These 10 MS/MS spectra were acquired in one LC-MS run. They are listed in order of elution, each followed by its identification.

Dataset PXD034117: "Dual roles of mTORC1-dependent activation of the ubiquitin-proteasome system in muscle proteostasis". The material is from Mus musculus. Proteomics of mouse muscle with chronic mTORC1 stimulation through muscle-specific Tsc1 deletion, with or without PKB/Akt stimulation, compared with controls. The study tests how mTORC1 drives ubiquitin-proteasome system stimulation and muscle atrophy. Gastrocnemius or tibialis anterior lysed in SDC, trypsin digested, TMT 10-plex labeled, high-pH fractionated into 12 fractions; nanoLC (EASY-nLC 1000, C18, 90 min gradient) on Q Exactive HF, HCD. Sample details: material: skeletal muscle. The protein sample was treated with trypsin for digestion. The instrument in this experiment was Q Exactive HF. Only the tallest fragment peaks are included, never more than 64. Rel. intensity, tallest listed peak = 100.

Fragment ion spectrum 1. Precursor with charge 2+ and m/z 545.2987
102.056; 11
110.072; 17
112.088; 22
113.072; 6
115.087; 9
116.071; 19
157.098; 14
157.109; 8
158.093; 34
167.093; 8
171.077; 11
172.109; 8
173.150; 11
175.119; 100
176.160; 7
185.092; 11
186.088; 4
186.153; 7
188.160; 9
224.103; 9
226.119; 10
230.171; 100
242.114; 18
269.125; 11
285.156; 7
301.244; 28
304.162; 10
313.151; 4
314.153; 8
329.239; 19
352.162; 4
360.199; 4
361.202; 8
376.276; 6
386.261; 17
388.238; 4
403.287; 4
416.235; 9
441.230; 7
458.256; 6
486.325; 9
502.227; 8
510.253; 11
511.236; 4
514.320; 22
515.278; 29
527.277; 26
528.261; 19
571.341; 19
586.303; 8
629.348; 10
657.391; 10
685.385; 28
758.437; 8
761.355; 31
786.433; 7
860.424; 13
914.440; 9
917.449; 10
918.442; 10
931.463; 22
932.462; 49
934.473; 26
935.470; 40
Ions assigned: y1 (175.119) | y2 (304.162) | y7 (761.355) | b1 (329.239) | b2 (386.261) | b3 (514.320) | b4 (571.341) | b5 (685.385) | b6 (786.433) | y1-H2O (157.109) | y1-NH3 (158.093) | y4-NH3 (502.227) | a1 (301.244) | a3 (486.325) | a5 (657.391) | a6 (758.437) | imm(E) (102.056) | imm(R-NH3) (112.088) | intact tag (230.171)
Candidate sequences:
1. [TMT6plex]-VGQGNTER: 0.99
Chemical formula: C41[13C]4H77N14[15N]O16; Bond coverage: 7 of 7; Organism: Mus musculus; Stretches of unproven order: none

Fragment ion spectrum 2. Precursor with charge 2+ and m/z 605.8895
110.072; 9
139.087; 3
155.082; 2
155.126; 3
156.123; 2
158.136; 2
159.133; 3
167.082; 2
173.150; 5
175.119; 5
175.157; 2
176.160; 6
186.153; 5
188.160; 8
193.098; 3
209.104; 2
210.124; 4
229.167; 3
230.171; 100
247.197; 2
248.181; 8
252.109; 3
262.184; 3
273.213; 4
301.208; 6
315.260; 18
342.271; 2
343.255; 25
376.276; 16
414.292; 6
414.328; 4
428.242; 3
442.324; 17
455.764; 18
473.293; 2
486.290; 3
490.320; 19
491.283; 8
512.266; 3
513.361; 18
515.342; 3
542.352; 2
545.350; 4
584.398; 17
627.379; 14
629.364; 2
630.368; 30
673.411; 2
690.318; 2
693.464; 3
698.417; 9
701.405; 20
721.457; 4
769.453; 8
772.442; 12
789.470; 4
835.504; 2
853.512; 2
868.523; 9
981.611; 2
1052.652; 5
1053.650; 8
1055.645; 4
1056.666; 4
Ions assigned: y1 (376.276) | y2 (490.320) | y3 (627.379) | y4 (698.417) | y5 (769.453) | y6 (868.523) | b1 (343.255) | b2 (442.324) | b3 (513.361) | b4 (584.398) | b5 (721.457) | b6 (835.504) | y2-NH3 (473.293) | a1 (315.260) | a2 (414.328) | a5 (693.464) | imm(H) (110.072) | intact tag (230.171)
Candidate sequences:
1. [TMT6plex]-IVAAHNK[TMT6plex]: 0.99
Chemical formula: C49[13C]8H97N13[15N]2O13; Bond coverage: 6 of 6; Organism: Mus musculus; Stretches of unproven order: none

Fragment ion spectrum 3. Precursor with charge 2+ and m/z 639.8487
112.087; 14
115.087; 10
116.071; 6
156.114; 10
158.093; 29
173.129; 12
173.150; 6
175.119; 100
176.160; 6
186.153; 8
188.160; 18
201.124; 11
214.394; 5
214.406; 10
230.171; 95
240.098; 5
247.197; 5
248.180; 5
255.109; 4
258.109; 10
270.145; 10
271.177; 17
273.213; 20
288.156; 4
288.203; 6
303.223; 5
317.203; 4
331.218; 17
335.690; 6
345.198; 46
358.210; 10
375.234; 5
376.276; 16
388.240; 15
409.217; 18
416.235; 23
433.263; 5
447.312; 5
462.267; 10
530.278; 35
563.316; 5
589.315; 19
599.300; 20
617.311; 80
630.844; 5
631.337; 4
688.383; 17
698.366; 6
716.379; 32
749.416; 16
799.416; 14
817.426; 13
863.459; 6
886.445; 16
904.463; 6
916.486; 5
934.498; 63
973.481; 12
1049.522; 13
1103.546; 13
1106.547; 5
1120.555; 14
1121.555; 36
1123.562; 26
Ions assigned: y1 (175.119) | y2 (288.203) | y3 (375.234) | y4 (462.267) | y5 (563.316) | y7 (749.416) | y8 (863.459) | y9 (934.498) | b1 (345.198) | b2 (416.235) | b3 (530.278) | b4 (617.311) | b5 (716.379) | b6 (817.426) | b7 (904.463) | y1-NH3 (158.093) | y2-NH3 (271.177) | y3-NH3 (358.210) | y9-H2O (916.486) | b4-H2O (599.300) | b5-H2O (698.366) | b6-H2O (799.416) | b7-H2O (886.445) | b8-H2O (973.481) | a1 (317.203) | a2 (388.240) | a4 (589.315) | a5 (688.383) | precursor-H2O²⁺ (630.844) | precursor-NH3²⁺ (631.337) | int(VT-CO) (173.129) | int(VT) (201.124) | int(SVT-H2O) (270.145) | int(SVT) (288.156) | imm(R-NH3) (112.087) | intact tag (230.171)
Candidate sequences:
1. [TMT6plex]-DANSVTSSLR: 0.99
Chemical formula: C49[13C]4H92N15[15N]O20; Bond coverage: 9 of 9; Organism: Mus musculus; Stretches of unproven order: none

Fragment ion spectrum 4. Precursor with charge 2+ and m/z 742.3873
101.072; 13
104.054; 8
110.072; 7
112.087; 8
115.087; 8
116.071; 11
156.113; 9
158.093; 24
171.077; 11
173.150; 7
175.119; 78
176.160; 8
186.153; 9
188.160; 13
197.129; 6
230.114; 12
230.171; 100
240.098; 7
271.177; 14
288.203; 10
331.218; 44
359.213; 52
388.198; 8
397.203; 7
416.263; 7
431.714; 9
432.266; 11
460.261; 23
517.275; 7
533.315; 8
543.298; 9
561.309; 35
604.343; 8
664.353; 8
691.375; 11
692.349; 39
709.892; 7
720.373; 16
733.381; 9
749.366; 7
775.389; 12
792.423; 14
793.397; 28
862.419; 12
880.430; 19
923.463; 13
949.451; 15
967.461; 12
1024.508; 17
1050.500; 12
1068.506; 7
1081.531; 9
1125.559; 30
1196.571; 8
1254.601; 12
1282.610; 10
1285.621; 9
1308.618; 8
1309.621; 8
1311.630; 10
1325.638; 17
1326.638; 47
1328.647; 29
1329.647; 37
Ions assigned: y1 (175.119) | y2 (288.203) | y3 (416.263) | y5 (604.343) | y6 (691.375) | y7 (792.423) | y8 (923.463) | y9 (1024.508) | y10 (1125.559) | b1 (359.213) | b2 (460.261) | b3 (561.309) | b4 (692.349) | b5 (793.397) | b6 (880.430) | b7 (967.461) | b8 (1068.506) | b9 (1196.571) | y1-NH3 (158.093) | y2-NH3 (271.177) | y7-NH3²⁺ (388.198) | b3-H2O (543.298) | b5-H2O (775.389) | b6-H2O (862.419) | b7-H2O (949.451) | b8-H2O (1050.500) | a1 (331.218) | a2 (432.266) | a3 (533.315) | a4 (664.353) | precursor-H2O²⁺ (733.381) | int(TQ) (230.114) | imm(Q) (101.072) | imm(M) (104.054) | imm(R-NH3) (112.087) | intact tag (230.171)
Candidate sequences:
1. [TMT6plex]-ETTMTSSTQIR: 0.99
Chemical formula: C57[13C]4H107N16[15N]O23S; Bond coverage: 10 of 10; Organism: Mus musculus; Stretches of unproven order: none

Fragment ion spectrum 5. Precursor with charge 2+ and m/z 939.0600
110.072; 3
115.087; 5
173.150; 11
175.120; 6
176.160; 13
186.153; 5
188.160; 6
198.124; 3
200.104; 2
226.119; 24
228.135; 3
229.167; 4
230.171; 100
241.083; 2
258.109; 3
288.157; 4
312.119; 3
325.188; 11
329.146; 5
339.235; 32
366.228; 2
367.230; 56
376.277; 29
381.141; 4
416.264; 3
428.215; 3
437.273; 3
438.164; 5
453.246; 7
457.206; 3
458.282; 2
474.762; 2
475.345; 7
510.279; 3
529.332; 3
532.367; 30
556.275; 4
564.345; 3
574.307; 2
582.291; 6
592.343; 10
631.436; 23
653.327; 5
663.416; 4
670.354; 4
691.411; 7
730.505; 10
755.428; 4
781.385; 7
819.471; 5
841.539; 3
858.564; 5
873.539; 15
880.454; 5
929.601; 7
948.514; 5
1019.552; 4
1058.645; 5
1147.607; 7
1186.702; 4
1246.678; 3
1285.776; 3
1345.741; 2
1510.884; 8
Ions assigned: y1 (376.277) | y2 (475.345) | y3 (532.367) | y4 (631.436) | y5 (730.505) | y6 (858.564) | y7 (929.601) | y8 (1058.645) | y9 (1186.702) | y10 (1285.776) | y12 (1510.884) | b1 (367.230) | b3 (592.343) | b4 (691.411) | b5 (819.471) | b6 (948.514) | b6²⁺ (474.762) | b7 (1019.552) | b7²⁺ (510.279) | b8 (1147.607) | b8²⁺ (574.307) | b9 (1246.678) | b10 (1345.741) | y6-NH3 (841.539) | a1 (339.235) | a3 (564.345) | a4 (663.416) | int(PQ-CO) (198.124) | int(AQ) (200.104) | int(PQ) (226.119) | int(QV) (228.135) | int(QE) (258.109) | int(PQV) (325.188) | int(QEA) (329.146) | int(VQEA) (428.215) | int(PQVQ) (453.246) | int(QEAQ) (457.206) | int(PQVQE) (582.291) | int(PQVQEA) (653.327) | imm(H) (110.072) | intact tag (230.171)
Candidate sequences:
1. [TMT6plex]-HPQVQEAQVVGVK[TMT6plex]: 0.99
Chemical formula: C78[13C]8H143N21[15N]2O23; Bond coverage: 11 of 12; Organism: Mus musculus; Stretches of unproven order: P2-Q3

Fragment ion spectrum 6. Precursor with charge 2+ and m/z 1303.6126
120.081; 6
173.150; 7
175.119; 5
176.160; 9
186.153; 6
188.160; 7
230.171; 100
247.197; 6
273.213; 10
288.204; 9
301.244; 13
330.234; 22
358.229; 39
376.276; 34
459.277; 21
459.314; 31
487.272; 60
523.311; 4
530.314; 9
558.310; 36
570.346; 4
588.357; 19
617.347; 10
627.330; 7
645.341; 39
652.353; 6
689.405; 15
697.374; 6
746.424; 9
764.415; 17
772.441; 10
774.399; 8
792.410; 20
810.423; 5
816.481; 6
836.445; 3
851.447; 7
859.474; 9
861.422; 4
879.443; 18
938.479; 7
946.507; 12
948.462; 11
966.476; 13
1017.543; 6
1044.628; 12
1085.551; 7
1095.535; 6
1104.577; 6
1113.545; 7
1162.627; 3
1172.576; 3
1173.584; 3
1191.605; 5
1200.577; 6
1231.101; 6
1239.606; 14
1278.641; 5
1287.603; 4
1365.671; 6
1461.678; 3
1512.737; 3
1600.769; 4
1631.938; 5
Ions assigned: y1 (376.276) | y2 (523.311) | y3 (652.353) | b1 (358.229) | b2 (487.272) | b3 (558.310) | b4 (645.341) | b5 (792.410) | b6 (879.443) | b7 (966.476) | b8 (1113.545) | b9 (1200.577) | b10 (1287.603) | b12 (1461.678) | y2-CH4SO (459.314) | y3-CH4SO (588.357) | y4-CH4SO (689.405) | y5-CH4SO (836.445) | b4-H2O (627.330) | b5-H2O (774.399) | b7-H2O (948.462) | b8-H2O (1095.535) | a1 (330.234) | a2 (459.277) | a3 (530.314) | a4 (617.347) | a5 (764.415) | a6 (851.447) | a7 (938.479) | a8 (1085.551) | a9 (1172.576) | imm(F) (120.081) | intact tag (230.171) | a9 M+1 (1173.584)
Candidate sequences:
1. [TMT6plex]-QEASFSSFSSSSASSM[Oxidation]TEM[Oxidation]K[TMT6plex]: 0.99
Chemical formula: C102[13C]8H174N24[15N]2O42S2; Bond coverage: 14 of 19; Organism: Mus musculus; Stretches of unproven order: A13-T17

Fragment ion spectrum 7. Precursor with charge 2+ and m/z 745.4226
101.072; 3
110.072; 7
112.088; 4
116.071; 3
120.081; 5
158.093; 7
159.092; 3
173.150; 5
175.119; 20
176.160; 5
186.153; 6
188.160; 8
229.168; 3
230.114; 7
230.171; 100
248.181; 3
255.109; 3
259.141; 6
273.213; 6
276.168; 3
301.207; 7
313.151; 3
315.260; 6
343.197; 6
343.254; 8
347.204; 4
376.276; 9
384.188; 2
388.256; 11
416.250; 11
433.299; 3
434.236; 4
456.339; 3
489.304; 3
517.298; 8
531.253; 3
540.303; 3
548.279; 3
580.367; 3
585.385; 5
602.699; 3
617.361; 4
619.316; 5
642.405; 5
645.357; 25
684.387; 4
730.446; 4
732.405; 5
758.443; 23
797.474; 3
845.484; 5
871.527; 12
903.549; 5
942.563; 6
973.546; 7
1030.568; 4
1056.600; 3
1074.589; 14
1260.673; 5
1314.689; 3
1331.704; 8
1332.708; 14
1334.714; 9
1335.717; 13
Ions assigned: y1 (175.119) | y2 (276.168) | y3 (347.204) | y4 (434.236) | y5 (548.279) | y6 (619.316) | y7 (732.405) | y8 (845.484) | y9 (973.546) | y10 (1074.589) | b1 (416.250) | b2 (517.298) | b3 (645.357) | b4 (758.443) | b5 (871.527) | b6 (942.563) | b7 (1056.600) | y1-NH3 (158.093) | y2-NH3 (259.141) | y5-NH3 (531.253) | a1 (388.256) | a2 (489.304) | a3 (617.361) | a4 (730.446) | int(TQL) (343.197) | imm(Q) (101.072) | imm(R-NH3) (112.088) | imm(W) (159.092) | intact tag (230.171)
Candidate sequences:
1. [TMT6plex]-WTQLLANSATR: 0.99
Chemical formula: C63[13C]4H109N18[15N]O19; Bond coverage: 10 of 10; Organism: Mus musculus; Stretches of unproven order: none

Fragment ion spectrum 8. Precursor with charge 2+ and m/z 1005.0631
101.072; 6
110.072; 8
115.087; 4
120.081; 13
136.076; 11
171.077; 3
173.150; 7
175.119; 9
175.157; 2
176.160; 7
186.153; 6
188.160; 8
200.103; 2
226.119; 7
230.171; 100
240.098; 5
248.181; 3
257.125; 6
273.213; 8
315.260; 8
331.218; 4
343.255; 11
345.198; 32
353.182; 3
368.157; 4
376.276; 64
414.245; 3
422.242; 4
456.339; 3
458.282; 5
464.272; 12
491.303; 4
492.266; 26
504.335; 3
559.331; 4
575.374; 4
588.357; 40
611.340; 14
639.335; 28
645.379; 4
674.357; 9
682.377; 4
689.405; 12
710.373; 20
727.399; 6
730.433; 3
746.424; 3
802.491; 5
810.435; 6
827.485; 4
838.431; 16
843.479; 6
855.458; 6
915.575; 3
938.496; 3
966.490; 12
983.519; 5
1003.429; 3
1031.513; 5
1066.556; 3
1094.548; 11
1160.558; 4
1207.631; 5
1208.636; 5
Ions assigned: y1 (376.276) | y2 (491.303) | y3 (588.357) | y4 (689.405) | y5 (802.491) | y6 (915.575) | b1 (345.198) | b2 (492.266) | b3 (639.335) | b4 (710.373) | b5 (838.431) | b6 (966.490) | b7 (1094.548) | b8 (1207.631) | a2 (464.272) | a3 (611.340) | a4 (682.377) | a5 (810.435) | a6 (938.496) | a7 (1066.556) | int(AQ) (200.103) | int(QQ) (257.125) | imm(Q) (101.072) | imm(F) (120.081) | intact tag (230.171) | b8 M+1 (1208.636)
Candidate sequences:
1. [TMT6plex]-DFFAQQQLLTPDK[TMT6plex]: 0.99
Chemical formula: C87[13C]8H147N19[15N]2O26; Bond coverage: 12 of 12; Organism: Mus musculus; Stretches of unproven order: none

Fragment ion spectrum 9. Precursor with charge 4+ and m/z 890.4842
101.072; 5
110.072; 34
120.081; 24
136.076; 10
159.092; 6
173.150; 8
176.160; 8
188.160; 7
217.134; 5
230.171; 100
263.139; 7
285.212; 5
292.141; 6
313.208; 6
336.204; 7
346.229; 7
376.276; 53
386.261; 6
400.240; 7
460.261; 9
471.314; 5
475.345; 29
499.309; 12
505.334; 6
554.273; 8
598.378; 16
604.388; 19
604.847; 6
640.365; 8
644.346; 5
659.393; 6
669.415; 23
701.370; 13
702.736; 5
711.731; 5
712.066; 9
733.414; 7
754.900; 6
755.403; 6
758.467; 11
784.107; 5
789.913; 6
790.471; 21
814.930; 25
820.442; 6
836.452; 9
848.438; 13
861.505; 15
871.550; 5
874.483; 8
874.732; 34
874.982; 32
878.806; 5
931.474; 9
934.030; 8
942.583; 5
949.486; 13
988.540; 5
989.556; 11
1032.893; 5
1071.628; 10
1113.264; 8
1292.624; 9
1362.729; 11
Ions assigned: y1 (376.276) | y2 (475.345) | y3 (604.388) | y4 (790.471) | y5 (861.505) | y6 (989.556) | y9 (1362.729) | y11²⁺ (934.030) | b5 (733.414) | b2-CH4SO (400.240) | b3-CH4SO (499.309) | b4-CH4SO (598.378) | b5-CH4SO (669.415) | precursor-CH4SO⁴⁺ (874.483) | imm(Q) (101.072) | imm(F) (120.081) | imm(Y) (136.076) | imm(W) (159.092) | intact tag (230.171)
Candidate sequences:
1. [TMT6plex]-M[Oxidation]SVVAPVREEYADFK[TMT6plex]PFEQAWEVK[TMT6plex]: 0.90
Chemical formula: C156[13C]12H255N34[15N]3O45S; Bond coverage: 9 of 23; Organism: Mus musculus; Stretches of unproven order: M1-A5, P6-D13, F14-K15, P16-E18

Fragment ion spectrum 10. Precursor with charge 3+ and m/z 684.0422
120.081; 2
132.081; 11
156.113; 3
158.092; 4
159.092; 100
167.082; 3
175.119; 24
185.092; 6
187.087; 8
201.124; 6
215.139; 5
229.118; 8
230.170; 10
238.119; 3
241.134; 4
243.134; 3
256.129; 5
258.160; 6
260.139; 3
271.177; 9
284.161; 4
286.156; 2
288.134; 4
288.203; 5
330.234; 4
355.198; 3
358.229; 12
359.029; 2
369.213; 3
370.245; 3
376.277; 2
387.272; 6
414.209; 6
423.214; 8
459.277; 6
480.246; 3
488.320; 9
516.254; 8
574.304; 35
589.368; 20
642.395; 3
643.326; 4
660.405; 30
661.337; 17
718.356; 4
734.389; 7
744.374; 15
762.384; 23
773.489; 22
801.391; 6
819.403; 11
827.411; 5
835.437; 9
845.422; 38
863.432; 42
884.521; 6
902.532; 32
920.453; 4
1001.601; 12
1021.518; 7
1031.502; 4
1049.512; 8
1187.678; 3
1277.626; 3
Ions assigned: y1 (175.119) | y2 (288.203) | y3 (387.272) | y4 (488.320) | y5 (589.368) | y6 (660.405) | y7 (773.489) | y8 (902.532) | y9 (1001.601) | y10 (1187.678) | b1 (358.229) | b2 (459.277) | b3 (574.304) | b4 (661.337) | b5 (762.384) | b6 (863.432) | b7 (1049.512) | b9 (1277.626) | y1-NH3 (158.092) | y2-NH3 (271.177) | y3-NH3 (370.245) | y6-H2O (642.395) | y8-H2O (884.521) | b4-H2O (643.326) | b5-H2O (744.374) | b6-H2O (845.422) | b7-H2O (1031.502) | a1 (330.234) | a5 (734.389) | a6 (835.437) | a7 (1021.518) | int(TV) (201.124) | int(EL-CO) (215.139) | int(VE) (229.118) | int(EL) (243.134) | int(WV-CO) (258.160) | int(TW-CO) (260.139) | int(WV) (286.156) | int(TW) (288.134) | imm(W) (159.092) | intact tag (230.170)
Candidate sequences:
1. [TMT6plex]-QTDSTTWVELATTVIR: 0.99
Chemical formula: C87[13C]4H149N22[15N]O30; Bond coverage: 15 of 15; Organism: Mus musculus; Stretches of unproven order: none